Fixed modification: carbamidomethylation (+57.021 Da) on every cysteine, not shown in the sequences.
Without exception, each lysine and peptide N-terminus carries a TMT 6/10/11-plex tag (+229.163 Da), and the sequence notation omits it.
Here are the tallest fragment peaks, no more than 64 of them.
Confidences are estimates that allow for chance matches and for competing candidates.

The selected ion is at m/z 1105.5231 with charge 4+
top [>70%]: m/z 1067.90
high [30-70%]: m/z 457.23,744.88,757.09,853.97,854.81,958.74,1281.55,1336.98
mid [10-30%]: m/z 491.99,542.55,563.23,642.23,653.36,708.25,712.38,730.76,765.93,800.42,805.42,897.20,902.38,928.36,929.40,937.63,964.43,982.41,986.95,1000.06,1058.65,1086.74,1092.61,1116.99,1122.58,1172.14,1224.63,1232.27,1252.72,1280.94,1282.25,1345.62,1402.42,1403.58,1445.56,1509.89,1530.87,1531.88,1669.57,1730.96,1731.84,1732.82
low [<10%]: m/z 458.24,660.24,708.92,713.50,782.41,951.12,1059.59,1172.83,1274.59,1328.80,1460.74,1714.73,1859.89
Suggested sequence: QVPVM[Oxidation]QGTGMQGASIQGGSQPGGFS[Phospho]PGQNQVTPQDHEK
How sure: 0.75
Lower-ranked matches: QVPVM[Oxidation]QGTGMQGASIQGGS[Phospho]QPGGFSPGQNQVTPQDHEK (0.20)
Fragment annotation for the first candidate:
b2	457.23
b2 M+1	458.24
y6^2	491.99
y7^2	542.55
y3	642.23
b4	653.36
y4	757.09
b5-H2O	782.41
b5	800.42
y12^2	805.42
y13^2	853.97
y22^3	854.81
y23^3	897.20
b6	928.36
b6 M+1	929.40
y14^2	937.63
b17^2	958.74
y6-H2O	964.43
y6	982.41
y17^2 or y18-H3PO4^2	1067.90
y22-H3PO4^2	1232.27
y21^2	1252.72
b10	1274.59
y22^2	1281.55
y25^2	1445.56
b13	1530.87
b13 M+1	1531.88
b15	1730.96
b15 M+1	1731.84

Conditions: The sample is from Homo sapiens. Digestion enzyme: trypsin. Fragment spectra were generated by CID and measured on Orbitrap Fusion Lumos. Expect fragment mass errors of up to 0.5 m/z.